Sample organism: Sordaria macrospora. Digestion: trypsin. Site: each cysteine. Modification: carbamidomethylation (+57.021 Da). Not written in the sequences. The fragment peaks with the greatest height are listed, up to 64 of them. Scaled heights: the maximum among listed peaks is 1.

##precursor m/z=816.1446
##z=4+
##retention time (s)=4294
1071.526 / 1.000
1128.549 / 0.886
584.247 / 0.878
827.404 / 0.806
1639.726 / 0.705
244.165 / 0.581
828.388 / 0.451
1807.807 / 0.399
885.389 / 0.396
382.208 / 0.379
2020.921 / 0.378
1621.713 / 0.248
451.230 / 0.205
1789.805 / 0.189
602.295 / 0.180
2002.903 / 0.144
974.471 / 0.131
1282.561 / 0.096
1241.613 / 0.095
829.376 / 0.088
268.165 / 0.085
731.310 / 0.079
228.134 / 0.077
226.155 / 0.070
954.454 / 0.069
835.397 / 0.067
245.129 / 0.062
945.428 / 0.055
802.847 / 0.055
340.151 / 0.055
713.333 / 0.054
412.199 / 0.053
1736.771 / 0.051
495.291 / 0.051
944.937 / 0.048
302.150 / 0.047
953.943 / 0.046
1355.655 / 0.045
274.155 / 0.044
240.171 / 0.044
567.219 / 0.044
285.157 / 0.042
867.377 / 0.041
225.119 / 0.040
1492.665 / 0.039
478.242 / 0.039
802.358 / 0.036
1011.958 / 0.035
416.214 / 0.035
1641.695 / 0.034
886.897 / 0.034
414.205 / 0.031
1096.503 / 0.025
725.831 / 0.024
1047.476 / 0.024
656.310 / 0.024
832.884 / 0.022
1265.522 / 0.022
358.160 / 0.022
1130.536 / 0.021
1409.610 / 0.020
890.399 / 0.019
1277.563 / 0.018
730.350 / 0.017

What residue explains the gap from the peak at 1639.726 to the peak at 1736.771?
The spacing comes out at 97.045. That corresponds to proline (P), residue mass 97.053.

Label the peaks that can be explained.
244.165  y2
416.214  y4
602.295  y5
730.350  y6
827.404  y7
414.205  y7^2
974.471  y8
1071.526  y9
1128.549  y10
1355.655  y12
358.160  b3
835.397  b7
1047.476  b9
1639.726  b14
1736.771  b15
1807.807  b16
953.943  b17^2
2020.921  b18
226.155  y2-18
713.333  y6-17
340.151  b3-18
1277.563  b11-18
1492.665  b13-18
1621.713  b14-18
1789.805  b16-18
944.937  b17-18^2
945.428  b17-17^2
2002.903  b18-18
228.134  internal NI
245.129  internal PF
268.165  internal PAV
285.157  internal AVN
302.150  internal GPF
382.208  internal PAVN
412.199  internal PQW
478.242  internal PDHK
495.291  internal PAVNI
584.247  internal PQWGD

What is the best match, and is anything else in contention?
ELDPDHKPDFTNTEPAVNIGPFPQWGDPK (0.99)

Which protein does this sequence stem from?
GTP cyclohydrolase II (SMACR_07018, A0A8S8ZCW7), residues 159 to 187.